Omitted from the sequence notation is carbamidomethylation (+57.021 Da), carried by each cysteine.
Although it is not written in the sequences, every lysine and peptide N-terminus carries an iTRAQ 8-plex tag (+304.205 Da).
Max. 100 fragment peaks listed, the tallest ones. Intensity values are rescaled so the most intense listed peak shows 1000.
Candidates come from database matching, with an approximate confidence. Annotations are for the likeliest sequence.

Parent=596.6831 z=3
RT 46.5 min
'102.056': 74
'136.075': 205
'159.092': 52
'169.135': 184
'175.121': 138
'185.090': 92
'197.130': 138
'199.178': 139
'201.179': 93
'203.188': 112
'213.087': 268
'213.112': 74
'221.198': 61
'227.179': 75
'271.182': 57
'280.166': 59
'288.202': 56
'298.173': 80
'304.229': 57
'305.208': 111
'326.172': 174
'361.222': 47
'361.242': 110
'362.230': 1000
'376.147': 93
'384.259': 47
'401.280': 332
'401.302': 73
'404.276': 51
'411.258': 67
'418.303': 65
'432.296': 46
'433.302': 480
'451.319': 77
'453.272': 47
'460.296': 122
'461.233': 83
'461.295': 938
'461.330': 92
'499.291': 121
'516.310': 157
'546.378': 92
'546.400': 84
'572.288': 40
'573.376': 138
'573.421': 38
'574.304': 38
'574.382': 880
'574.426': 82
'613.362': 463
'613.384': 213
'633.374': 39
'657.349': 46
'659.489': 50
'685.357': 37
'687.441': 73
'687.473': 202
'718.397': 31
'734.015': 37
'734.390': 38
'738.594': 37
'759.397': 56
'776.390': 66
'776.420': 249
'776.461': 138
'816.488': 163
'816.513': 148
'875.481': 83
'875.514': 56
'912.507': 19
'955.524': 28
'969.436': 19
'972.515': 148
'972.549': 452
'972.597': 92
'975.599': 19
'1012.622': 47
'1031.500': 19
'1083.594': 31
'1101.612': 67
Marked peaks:
y1 +R: 175.121
y2 +I: 288.202
y3 +I: 401.280
y4 +D: 516.310
y5 +P: 613.362
y6 +Y: 776.420
y7 +V: 875.514
y8 +P: 972.549
y9 +E: 1101.612
b1 +G: 362.230
b2 +V: 461.295
b3 +L: 574.382
b4 +I: 687.473
b5 +E: 816.513
b7 +PV: 1012.622
y3-NH3: 384.259
y4-NH3: 499.291
y6-NH3: 759.397
y8-NH3: 955.524
y9-H2O: 1083.594
a2: 433.302
a3: 546.400
internal-PD-CO: 185.090
internal-PD: 213.087
internal-YPD: 376.147
E immonium: 102.056
Y immonium: 136.075
intact tag: 305.208
Hits:
1. GVLIEPVYPDIIR (confidence 99%)
Intensity explained: 63%
Bonds covered: 12 of 12
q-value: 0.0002
Organism: Rattus norvegicus
Measured neutral mass: 1787.027 Da

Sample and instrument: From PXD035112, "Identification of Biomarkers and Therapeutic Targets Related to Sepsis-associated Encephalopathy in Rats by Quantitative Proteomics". Taxonomy: Rattus norvegicus. The sample: strain: Sprague-Dawley; material: whole brain tissue; time: 24 h after surgery; mixed groups: cecal ligation and puncture sepsis and sham surgery. The proteins were cleaved with trypsin. Spectrometer: TripleTOF 5600.